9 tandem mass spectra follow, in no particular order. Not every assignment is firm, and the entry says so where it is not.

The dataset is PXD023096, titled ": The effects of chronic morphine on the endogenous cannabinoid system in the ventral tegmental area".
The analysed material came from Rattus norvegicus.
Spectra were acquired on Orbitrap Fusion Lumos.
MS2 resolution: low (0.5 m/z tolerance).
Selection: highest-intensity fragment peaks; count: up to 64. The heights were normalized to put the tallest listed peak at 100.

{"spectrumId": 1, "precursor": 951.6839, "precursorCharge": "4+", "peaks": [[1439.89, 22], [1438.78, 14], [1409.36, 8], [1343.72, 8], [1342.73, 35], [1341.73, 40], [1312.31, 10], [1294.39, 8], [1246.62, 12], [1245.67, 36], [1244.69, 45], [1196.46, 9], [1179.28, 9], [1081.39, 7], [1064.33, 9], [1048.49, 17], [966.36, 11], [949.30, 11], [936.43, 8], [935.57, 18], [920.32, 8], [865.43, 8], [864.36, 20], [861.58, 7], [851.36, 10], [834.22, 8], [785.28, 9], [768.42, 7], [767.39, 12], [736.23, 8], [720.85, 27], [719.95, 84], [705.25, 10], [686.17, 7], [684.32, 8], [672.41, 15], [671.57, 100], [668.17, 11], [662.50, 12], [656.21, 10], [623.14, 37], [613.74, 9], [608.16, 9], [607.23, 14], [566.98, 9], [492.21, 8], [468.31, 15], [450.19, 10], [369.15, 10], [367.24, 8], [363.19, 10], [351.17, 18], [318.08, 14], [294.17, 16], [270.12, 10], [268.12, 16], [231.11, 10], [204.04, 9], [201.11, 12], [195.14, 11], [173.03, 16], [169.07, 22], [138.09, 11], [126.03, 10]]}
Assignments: nothing assigned
Hits: no peptide assigned
Neutral mass: 3802.706 Da

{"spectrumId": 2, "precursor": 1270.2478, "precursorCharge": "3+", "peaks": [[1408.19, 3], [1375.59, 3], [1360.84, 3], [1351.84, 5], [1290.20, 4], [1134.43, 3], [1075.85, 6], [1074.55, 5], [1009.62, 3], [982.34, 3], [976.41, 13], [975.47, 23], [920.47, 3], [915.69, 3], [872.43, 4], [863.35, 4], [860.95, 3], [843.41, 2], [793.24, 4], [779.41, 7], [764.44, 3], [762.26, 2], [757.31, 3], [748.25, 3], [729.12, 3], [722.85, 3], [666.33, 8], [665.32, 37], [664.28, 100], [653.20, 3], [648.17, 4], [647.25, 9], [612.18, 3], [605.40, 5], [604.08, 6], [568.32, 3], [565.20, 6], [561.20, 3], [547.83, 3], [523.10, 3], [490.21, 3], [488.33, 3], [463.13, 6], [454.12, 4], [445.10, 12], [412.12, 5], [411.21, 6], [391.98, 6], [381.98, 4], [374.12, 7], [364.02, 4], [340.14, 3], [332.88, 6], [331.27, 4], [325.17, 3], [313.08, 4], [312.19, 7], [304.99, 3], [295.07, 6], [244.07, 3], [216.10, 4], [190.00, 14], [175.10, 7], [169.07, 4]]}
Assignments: nothing assigned
Hits: unknown
Neutral mass: 3807.722 Da

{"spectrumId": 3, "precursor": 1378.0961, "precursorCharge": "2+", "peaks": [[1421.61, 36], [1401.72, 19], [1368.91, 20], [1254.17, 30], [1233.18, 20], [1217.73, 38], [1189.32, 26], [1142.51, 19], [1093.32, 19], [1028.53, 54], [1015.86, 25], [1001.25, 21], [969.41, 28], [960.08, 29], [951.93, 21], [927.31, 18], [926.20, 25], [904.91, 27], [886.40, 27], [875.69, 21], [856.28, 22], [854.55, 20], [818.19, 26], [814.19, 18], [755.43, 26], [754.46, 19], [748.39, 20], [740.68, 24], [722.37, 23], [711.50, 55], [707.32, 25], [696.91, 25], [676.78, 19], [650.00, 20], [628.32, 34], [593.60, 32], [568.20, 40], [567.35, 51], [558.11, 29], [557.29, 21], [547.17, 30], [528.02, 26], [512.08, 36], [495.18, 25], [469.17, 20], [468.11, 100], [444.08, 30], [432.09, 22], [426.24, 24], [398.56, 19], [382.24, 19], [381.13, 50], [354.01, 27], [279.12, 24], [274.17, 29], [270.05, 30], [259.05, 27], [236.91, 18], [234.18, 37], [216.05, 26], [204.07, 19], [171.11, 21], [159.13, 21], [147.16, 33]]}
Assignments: y4 = 468.11 | y10 = 1028.53 | y5 = 567.35 | y3 = 381.13 | y2 = 234.18 | y12 2+ = 628.32 | y1 = 147.16 | b4 = 444.08 | y7 = 755.43 | b4-H2O = 426.24 | a2 = 159.13 | b5 = 557.29 | b17-H3PO4 2+ = 951.93 | y4 iso1 = 469.17 | y3 iso1 = 382.24
Hits:
1. ADQELM[Oxidation]TYS[Phospho]HDNIICGITSVSFSK (0.45)
2. ADQELM[Oxidation]T[Phospho]YSHDNIICGITSVSFSK (0.40)
3. ADQELM[Oxidation]TY[Phospho]SHDNIICGITSVSFSK (0.10)
The doubt is over which residue is modified.
Protein match: Guanine nucleotide-binding protein G(I)/G(S)/G(T) subunit beta-1 (Gnb1, P54311)
Neutral mass: 2754.178 Da

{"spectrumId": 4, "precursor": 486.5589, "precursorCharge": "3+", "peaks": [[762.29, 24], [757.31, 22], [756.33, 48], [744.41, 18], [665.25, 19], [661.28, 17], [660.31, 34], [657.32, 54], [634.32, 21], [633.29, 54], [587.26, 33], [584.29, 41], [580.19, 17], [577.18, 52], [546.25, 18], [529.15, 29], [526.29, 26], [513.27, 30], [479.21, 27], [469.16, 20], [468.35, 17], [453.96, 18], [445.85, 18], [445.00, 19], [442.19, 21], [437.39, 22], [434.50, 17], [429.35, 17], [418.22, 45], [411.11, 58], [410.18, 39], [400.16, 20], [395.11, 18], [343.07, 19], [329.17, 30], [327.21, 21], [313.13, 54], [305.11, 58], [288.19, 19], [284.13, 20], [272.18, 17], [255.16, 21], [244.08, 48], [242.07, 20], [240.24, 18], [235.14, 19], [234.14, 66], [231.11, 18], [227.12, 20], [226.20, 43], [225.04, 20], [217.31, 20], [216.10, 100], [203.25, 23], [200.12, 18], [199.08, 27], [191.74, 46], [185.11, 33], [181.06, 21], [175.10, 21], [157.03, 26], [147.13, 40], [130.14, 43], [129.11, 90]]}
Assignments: a2 = 216.10 | y1-H2O = 129.11 | y2 = 234.14 | b3 = 411.11 | y3 = 305.11 | b3-H3PO4 = 313.13 | y6 = 633.29 | b10 2+ or b5-H2O = 577.18 | b2 = 244.08 | y4 = 418.22 | y1 = 147.13 | b4-H3PO4 = 410.18 | b3-H3PO4 2+ = 157.03 | y7 = 762.29 | y6 iso1 = 634.32 | precursor-H3PO4 3+ = 453.96 | y5 = 546.25
Hits:
1. SRS[Phospho]PSTESQLASK (0.95)
Mods: phosphorylation on S3
Elemental formula: C55H97N18O26P
Matched intensity: 41%
Protein match: Beta-adducin (Add2, Q05764)
Neutral mass: 1456.655 Da
Order not shown by the fragments: S1-R2, P4-T6

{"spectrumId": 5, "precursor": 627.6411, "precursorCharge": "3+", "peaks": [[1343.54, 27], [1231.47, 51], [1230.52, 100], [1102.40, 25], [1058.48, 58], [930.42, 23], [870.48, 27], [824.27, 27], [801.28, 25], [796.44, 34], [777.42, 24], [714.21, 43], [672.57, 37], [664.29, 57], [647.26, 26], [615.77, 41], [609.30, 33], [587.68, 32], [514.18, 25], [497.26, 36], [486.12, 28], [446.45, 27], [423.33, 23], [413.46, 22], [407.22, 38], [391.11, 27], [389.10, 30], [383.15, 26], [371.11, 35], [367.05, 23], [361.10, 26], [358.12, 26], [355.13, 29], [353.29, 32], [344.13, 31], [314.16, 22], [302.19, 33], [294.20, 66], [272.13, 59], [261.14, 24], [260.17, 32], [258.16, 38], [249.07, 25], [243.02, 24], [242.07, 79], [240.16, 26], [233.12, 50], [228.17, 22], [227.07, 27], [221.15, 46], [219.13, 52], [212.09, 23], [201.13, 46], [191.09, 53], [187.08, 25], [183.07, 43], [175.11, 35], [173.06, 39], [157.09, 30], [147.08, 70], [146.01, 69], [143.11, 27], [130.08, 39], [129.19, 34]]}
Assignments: y11 = 1230.52 | y1 = 147.08 | y11 iso1 = 1231.47 | y11 2+ = 615.77 | y12 2+ = 672.57 | y1-H2O = 129.19 | y10 2+ = 587.68 | y2 = 260.17 | b7-H3PO4 2+ = 389.10 | b6 2+ = 355.13 | b2-NH3 = 227.07 | y12 = 1343.54 | b11 2+ = 647.26 | b7-H3PO4 = 777.42
Hits:
1. SRLT[Phospho]LGS[Phospho]HSHGKTVLK (0.30)
2. S[Phospho]RLTLGS[Phospho]HSHGKTVLK (0.20)
3. SRLT[Phospho]LGSHS[Phospho]HGKTVLK (0.15)
4. S[Phospho]RLTLGSHS[Phospho]HGKTVLK (0.10)
The doubt is over which residue is modified.
Neutral mass: 1879.901 Da

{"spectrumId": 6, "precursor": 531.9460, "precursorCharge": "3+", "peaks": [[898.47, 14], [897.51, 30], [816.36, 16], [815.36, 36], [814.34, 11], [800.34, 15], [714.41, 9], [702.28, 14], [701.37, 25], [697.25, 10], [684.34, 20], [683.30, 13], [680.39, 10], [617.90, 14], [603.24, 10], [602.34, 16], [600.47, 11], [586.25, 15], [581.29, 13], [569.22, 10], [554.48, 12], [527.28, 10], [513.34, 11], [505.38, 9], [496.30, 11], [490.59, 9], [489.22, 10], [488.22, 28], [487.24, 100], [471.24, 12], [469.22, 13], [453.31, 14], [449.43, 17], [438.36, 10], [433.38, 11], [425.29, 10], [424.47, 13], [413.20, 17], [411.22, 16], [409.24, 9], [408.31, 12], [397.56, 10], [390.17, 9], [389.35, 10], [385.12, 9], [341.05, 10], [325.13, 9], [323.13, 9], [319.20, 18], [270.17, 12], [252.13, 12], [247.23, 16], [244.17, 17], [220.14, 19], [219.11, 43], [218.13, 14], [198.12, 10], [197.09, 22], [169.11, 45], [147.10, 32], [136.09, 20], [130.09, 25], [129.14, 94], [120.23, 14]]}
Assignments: y5 = 487.24 | y1-H2O = 129.14 | y1 = 147.10 | y9 = 897.51 | y5 iso1 = 488.22 | y7 = 701.37 | y14-H3PO4 2+ or y7-NH3 = 684.34 | y3 = 319.20 | y5 2+ = 244.17 | y9 2+ = 449.43 | y6 = 602.34 | y7 iso1 = 702.28 | y9 iso1 = 898.47 | y2 = 218.13 | y5-H2O = 469.22 | b5-H3PO4 = 471.24 | y10 2+ = 513.34 | b5 = 569.22 | b6 = 697.25 | b10-H3PO4 2+ = 505.38
Hits:
1. KS[Phospho]SSVKPVVDPATAK (0.50)
2. KSS[Phospho]SVKPVVDPATAK (0.30)
3. KSSS[Phospho]VKPVVDPATAK (0.20)
The doubt is over which residue is modified.
Protein match: Anamorsin (Ciapin1, Q5XID1)
Neutral mass: 1592.816 Da

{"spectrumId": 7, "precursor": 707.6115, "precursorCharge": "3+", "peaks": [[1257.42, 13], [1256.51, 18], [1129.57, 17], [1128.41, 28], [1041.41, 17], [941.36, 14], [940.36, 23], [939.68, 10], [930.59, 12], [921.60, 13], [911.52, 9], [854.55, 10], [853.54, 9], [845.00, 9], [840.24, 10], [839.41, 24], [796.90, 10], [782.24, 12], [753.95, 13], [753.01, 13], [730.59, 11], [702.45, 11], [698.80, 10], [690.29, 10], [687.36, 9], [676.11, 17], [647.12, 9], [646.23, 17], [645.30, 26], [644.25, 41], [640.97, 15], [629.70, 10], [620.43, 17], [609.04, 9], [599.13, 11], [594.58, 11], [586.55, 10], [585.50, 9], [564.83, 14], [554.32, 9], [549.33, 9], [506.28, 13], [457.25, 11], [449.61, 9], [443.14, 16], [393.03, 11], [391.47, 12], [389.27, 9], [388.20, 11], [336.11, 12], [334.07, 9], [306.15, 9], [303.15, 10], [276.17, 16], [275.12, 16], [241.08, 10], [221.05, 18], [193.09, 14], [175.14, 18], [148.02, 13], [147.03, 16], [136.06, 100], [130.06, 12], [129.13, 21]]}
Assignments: immonium Y = 136.06 | y10 = 1128.41 | y7 = 839.41 | y8 = 940.36 | y1 = 175.14 | y11 = 1256.51 | b2 = 221.05 | y9 = 1041.41 | y10 iso1 = 1129.57 | y3 = 443.14 | y10 2+ = 564.83 | y8 iso1 = 941.36 | a2 = 193.09 | y11 iso1 = 1257.42 | y13 2+ = 753.01 | y18-H3PO4 2+ = 930.59 | b3 = 336.11 | y6 = 782.24 | y12 2+ = 702.45 | b6-H2O = 599.13 | b4 = 393.03 | y7 iso1 = 840.24 | y2 = 306.15
Hits:
1. YGDGGS[Phospho]TFQSTTGHCVHMR (0.90)
2. YGDGGST[Phospho]FQSTTGHCVHMR (0.05)
The doubt is over which residue is modified.
Mods: phosphorylation on S6
Elemental formula: C84H126N27O32PS2
Matched intensity: 45%
Protein match: Heterogeneous nuclear ribonucleoprotein H (Hnrnph1, Q8VHV7)
Neutral mass: 2119.813 Da
Order not shown by the fragments: Y1-G2, G5-S6, H14-V16

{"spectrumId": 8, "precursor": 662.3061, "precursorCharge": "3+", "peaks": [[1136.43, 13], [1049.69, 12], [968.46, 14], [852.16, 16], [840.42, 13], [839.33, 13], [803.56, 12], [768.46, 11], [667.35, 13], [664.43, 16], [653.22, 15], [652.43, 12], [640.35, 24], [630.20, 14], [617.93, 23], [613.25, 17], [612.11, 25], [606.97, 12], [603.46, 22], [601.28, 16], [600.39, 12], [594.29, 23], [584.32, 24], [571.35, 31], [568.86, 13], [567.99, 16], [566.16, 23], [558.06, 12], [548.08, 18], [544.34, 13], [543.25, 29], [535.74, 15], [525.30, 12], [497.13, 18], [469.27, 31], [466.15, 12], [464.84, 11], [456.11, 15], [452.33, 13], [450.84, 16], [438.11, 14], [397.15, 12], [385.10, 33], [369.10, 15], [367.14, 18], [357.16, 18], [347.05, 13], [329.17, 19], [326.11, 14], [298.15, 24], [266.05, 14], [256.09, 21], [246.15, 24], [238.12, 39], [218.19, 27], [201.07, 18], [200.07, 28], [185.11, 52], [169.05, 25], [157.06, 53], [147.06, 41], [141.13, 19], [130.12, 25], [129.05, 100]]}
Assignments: y1-H2O = 129.05 | a2 = 157.06 | b2 = 185.11 | y1 = 147.06 | b3-H2O = 238.12 | b4 = 385.10 | y8 2+ = 469.27 | y5 = 543.25 | y2-H2O = 200.07 | y2 = 218.19 | b6 = 584.32 | y11 2+ = 617.93 | b3 = 256.09 | y3-H2O = 329.17 | b4-H2O = 367.14 | a4 = 357.16 | b7-H3PO4 = 653.22 | b5 = 456.11 | y9-H3PO4 = 968.46 | y5 iso1 = 544.34 | y3 = 347.05 | y12-H3PO4 2+ = 652.43
Hits:
1. SPAEAKS[Phospho]PAEVKS[Phospho]PVEAK (0.98)
Mods: phosphorylation on S7 and phosphorylation on S13
Elemental formula: C79H135N21O34P2
Matched intensity: 48%
Protein match: Neurofilament heavy polypeptide (Nefh, P16884)
Neutral mass: 1983.896 Da
Order not shown by the fragments: S1-P2, P8-E10, V11-S13, P14-V15

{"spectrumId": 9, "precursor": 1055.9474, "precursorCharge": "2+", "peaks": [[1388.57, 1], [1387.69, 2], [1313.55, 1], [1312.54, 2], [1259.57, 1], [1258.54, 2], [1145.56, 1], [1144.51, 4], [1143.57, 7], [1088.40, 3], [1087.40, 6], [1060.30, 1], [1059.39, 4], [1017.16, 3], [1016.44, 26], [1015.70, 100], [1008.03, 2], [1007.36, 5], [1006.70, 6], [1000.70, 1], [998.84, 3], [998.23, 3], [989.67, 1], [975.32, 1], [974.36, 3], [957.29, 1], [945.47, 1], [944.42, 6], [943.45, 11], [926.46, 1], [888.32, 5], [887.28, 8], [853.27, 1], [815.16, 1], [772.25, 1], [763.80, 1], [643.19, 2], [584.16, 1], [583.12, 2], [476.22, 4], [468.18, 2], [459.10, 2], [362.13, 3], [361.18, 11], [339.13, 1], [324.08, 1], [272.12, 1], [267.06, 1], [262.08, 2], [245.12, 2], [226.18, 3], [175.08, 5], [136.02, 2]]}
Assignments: nothing assigned
Hits: no reliable match
Neutral mass: 2109.880 Da